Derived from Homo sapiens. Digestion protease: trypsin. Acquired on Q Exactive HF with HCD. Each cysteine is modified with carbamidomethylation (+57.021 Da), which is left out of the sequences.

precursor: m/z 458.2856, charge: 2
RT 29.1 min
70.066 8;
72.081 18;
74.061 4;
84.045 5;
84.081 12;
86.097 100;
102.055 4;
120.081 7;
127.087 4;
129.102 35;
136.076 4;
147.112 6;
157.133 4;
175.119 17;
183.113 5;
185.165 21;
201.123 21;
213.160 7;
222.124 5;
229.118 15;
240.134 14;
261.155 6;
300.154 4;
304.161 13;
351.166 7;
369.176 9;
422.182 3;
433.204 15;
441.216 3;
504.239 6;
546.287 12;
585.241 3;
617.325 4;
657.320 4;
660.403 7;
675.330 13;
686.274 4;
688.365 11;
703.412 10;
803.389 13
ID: no confident match